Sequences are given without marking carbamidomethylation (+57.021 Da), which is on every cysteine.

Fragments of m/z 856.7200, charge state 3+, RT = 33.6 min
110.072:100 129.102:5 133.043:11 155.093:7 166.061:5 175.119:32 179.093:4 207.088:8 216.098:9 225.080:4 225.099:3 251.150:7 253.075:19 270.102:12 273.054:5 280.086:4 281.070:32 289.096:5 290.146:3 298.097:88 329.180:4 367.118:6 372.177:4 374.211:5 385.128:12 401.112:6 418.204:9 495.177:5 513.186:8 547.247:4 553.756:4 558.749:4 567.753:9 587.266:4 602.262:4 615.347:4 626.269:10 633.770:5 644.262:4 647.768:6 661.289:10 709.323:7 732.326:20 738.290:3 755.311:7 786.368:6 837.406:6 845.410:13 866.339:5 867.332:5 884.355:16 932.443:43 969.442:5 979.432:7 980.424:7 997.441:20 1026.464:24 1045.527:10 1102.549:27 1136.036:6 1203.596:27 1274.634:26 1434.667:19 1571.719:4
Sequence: CHSQLEELHCATGISLANEQDR [firm, 99%]
Modifications: only the fixed ones
Molecular formula: C103H166N34O39S2
Matched intensity: 81%
Backbone bonds with an ion: 20 of 21
From protein: Fibulin-1 (FBLN1, P23142)
Fragment annotation:
110.072 100 H immonium
129.102 5 ?
133.043 11 a1
155.093 7 ?
166.061 5 ?
175.119 32 y1
179.093 4 ?
207.088 8 internal HS-H2O
216.098 9 internal SQ
225.080 4 ?
225.099 3 internal HS
251.150 7 internal LH
253.075 19 ?
270.102 12 a2
273.054 5 ?
280.086 4 b2-H2O
281.070 32 ?
289.096 5 ?
290.146 3 y2
298.097 88 b2
329.180 4 internal SQL
367.118 6 b3-H2O
372.177 4 internal LEE
374.211 5 ?
385.128 12 b3
401.112 6 ?
418.204 9 y3
495.177 5 b4-H2O
513.186 8 b4
547.247 4 y4
553.756 4 ?
558.749 4 b9-H2O^2+
567.753 9 b9^2+
587.266 4 ?
602.262 4 ?
615.347 4 ?
626.269 10 b5
633.770 5 ?
644.262 4 y5-NH3
647.768 6 b10^2+
661.289 10 y5
709.323 7 y13-NH3^2+
732.326 20 y6
738.290 3 b6-NH3
755.311 7 b6
786.368 6 y14^2+
837.406 6 ?
845.410 13 y7
866.339 5 b7-H2O
867.332 5 b7-NH3
884.355 16 b7
932.443 43 y8
969.442 5 a8
979.432 7 b8-H2O
980.424 7 ?
997.441 20 b8
1026.464 24 ?
1045.527 10 y9
1102.549 27 y10
1136.036 6 y20^2+
1203.596 27 y11
1274.634 26 y12
1434.667 19 y13
1571.719 4 y14

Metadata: Source species: Homo sapiens. The sample: material: cell culture supernatant; extract: secreted protein fraction; treatment: interleukin 1-beta; method: data-dependent LC-MS/MS, Q Exactive, label-free. Acquired with HCD fragmentation.